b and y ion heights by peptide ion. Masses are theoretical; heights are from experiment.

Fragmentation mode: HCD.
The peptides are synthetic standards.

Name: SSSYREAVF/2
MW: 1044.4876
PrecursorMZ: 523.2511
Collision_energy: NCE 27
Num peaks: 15
166.086 879 y1
175.071 200 b2
265.155 210 y2
355.659 20 b6(2+)
391.177 110 b7(2+)
436.219 20 y7(2+)
479.735 20 y8(2+)
581.268 40 b5
621.336 60 y5
710.310 60 b6
781.348 729 b7
784.399 130 y6
871.431 490 y7
880.416 999 b8
958.463 40 y8

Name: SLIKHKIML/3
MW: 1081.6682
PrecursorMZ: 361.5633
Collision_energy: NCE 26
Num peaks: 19
132.102 500 y1
201.123 330 b2
263.142 170 y2
290.184 20 b5(2+)
314.207 20 b3
321.194 100 y5(2+)
354.232 100 b6(2+)
385.241 370 y6(2+)
410.774 190 b7(2+)
441.783 999 y7(2+)
476.294 300 b8(2+)
498.325 370 y8(2+)
504.321 180 y4
579.361 20 b5
641.380 589 y5
707.456 50 b6
769.475 220 y6
820.540 30 b7
882.559 20 y7

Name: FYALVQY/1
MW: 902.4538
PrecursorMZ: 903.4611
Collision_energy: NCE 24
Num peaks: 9
310.140 310 y2
311.139 90 b2
382.176 559 b3
409.208 290 y3
495.260 789 b4
522.292 150 y4
593.329 110 y5
594.329 999 b5
722.387 470 b6

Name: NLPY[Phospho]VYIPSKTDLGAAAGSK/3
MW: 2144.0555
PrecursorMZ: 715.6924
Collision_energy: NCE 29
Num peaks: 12
228.134 138 b2
291.166 31 y3
362.203 31 y4
561.299 61 y7
601.822 200 y13(2+)
658.364 31 y14(2+)
674.383 61 y8
789.410 108 y9
890.458 108 y10
910.945 61 y17(2+)
959.471 999 y18(2+)
1202.638 338 y13

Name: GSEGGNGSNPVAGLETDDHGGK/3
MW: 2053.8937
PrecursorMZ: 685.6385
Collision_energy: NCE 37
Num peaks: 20
145.061 140 b2
147.113 40 y1
204.134 40 y2
261.156 230 y3
331.125 50 b4
398.215 659 y4
513.242 290 y5
514.736 40 y10(2+)
550.254 90 y11(2+)
559.211 30 b7
628.269 180 y6
648.315 160 y13(2+)
729.316 450 y7
760.286 220 b9
857.338 30 b10
858.359 430 y8
1028.464 639 y10
1099.501 999 y11
1198.570 90 y12
1295.623 340 y13

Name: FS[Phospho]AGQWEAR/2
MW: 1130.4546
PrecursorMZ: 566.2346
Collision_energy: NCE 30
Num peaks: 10
175.119 220 y1
246.156 480 y2
315.074 150 b2
373.683 60 y6(2+)
375.199 330 y3
561.278 939 y4
689.337 230 y5
746.358 999 y6
817.395 490 y7
984.393 140 y8

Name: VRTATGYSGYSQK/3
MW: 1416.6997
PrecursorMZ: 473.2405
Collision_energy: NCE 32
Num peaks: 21
147.113 77 y1
256.177 22 b2
263.137 22 y4(2+)
275.171 66 y2
293.669 11 b6(2+)
335.164 55 y6(2+)
357.224 44 b3
362.203 307 y3
375.201 11 b7(2+)
418.717 22 b8(2+)
428.262 121 b4
525.267 198 y4
529.309 121 b5
582.288 505 y5
586.331 999 b6
669.320 659 y6
749.394 307 b7
832.384 44 y7
836.426 22 b8
889.405 44 y8
893.448 44 b9

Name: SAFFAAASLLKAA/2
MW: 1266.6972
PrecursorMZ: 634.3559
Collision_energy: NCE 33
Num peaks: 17
159.076 370 b2
161.092 200 y2
289.187 719 y3
306.145 999 b3
402.271 220 y4
453.213 110 b4
515.355 80 y5
524.250 110 b5
595.287 80 b6
602.387 180 y6
666.325 40 b7
673.424 200 y7
744.461 280 y8
753.357 20 b8
815.499 400 y9
962.567 230 y10
1109.635 60 y11

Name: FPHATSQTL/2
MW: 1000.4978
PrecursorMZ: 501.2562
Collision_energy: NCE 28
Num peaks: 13
132.102 689 y1
233.150 999 y2
245.128 90 b2
321.156 20 b6(2+)
382.187 130 b3
385.185 140 b7(2+)
435.709 180 b8(2+)
453.224 140 b4
554.272 180 b5
641.304 140 b6
757.384 20 y7
769.363 859 b7
870.410 490 b8